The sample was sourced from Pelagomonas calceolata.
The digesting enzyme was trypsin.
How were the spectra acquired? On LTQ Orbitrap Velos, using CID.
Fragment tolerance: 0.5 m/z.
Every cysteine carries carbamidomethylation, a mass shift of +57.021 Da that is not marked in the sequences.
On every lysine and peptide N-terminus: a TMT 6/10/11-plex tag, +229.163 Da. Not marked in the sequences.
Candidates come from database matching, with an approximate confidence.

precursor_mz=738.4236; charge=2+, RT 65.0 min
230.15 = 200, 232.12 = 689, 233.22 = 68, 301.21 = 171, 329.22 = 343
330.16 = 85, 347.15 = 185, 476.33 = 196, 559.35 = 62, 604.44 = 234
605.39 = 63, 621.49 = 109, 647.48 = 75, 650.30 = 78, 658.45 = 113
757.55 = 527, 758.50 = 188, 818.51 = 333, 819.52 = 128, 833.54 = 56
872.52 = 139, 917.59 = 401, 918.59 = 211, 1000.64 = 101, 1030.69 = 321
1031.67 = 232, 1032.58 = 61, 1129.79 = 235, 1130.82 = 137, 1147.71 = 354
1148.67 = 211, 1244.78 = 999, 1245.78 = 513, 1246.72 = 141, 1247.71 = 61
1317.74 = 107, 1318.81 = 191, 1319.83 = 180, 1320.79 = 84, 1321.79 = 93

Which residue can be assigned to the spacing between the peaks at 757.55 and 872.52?
gap=114.97; residue=aspartate (D); residue mass=115.03

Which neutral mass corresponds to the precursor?
A neutral mass of 1474.833 Da follows from (m/z − 1.00728) × 2.

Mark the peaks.
y2+ +GR = 232.12, y3+ +D = 347.15, y5+ +LV = 559.35, y6+ +V = 658.45, y7+ +V = 757.55, y8+ +D = 872.52, y9+ +Q = 1000.64, y10+ +F = 1147.71, b1+ +V = 329.22, b2+ +F = 476.33, b3+ +Q = 604.44, b5+ +DV = 818.51, b6+ +V = 917.59, b7+ +L = 1030.69, b8+ +V = 1129.79, b9+ +D = 1244.78, a1+ = 301.21, b3+ isotope = 605.39, y7+ isotope = 758.50, b5+ isotope = 819.52, b6+ isotope = 918.59, b7+ isotope = 1031.67, b8+ isotope = 1130.82, y10+ isotope = 1148.67, b9+ isotope = 1245.78

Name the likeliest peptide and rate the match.
1. VFQDVVLVDGR - 0.99